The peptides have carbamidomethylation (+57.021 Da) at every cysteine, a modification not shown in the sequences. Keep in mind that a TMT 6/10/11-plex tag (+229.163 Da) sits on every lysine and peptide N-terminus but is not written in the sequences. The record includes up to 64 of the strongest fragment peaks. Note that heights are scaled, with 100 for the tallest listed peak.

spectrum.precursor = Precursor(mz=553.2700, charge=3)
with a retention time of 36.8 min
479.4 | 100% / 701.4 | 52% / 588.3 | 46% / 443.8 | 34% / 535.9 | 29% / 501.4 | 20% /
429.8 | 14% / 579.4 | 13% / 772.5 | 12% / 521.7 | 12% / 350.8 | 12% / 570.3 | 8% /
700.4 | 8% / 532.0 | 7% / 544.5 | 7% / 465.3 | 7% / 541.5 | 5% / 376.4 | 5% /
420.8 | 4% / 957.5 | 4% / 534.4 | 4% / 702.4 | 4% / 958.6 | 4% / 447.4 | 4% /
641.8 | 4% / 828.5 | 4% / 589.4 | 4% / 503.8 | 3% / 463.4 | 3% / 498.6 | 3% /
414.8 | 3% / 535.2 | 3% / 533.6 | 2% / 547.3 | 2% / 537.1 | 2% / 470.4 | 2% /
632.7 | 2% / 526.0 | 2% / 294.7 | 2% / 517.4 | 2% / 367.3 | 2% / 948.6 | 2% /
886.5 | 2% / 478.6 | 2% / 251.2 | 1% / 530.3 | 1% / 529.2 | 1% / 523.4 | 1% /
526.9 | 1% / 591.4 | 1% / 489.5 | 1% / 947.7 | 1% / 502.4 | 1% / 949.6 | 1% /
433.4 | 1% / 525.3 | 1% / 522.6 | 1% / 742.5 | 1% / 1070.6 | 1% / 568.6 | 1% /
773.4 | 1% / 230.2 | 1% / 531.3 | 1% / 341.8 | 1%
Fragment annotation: 479.4 (b6²⁺) | 701.4 (y6) | 588.3 (y5) | 443.8 (b5²⁺) | 535.9 (b7²⁺) | 501.4 (y4) | 579.4 (b8²⁺) | 772.5 (y7) | 350.8 (b4²⁺) | 570.3 (y5-H2O or b8-H2O²⁺) | 700.4 (b4) | 957.5 (b6) | 702.4 (y6 iso1) | 589.4 (y5 iso1) | 502.4 (y4 iso1) | 1070.6 (b7) | 773.4 (y7 iso1)
Putative peptide: HGEM(ox)WAISPNDR (0.99)
Molecular formula: C68[13C]4H109N20[15N]O22S; Precursor error: +0.0 ppm; Intensity explained: 71%; Bonds covered: 5 of 11; From protein: Erbin (ERBIN, Q96RT1); Protein positions: 1053-1064; Residues whose order the peaks leave open: H1-M4, P9-R12

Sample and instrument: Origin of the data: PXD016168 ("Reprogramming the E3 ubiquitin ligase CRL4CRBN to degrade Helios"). Sample species: Homo sapiens. Sample details: run type: fraction series; strain: Jurkat; material: cells; health: T-cell acute lymphoblastic leukemia cell line; time: 4 hours; tmt channels: vehicle (DMSO) x3, ALV1 1 µM, ALV2 1 µM; fraction: 14. The enzyme used for digestion was trypsin. Peptides were fragmented with CID and the spectra were recorded on Orbitrap Fusion Lumos. The fragment scans are low resolution (about ±0.5 m/z).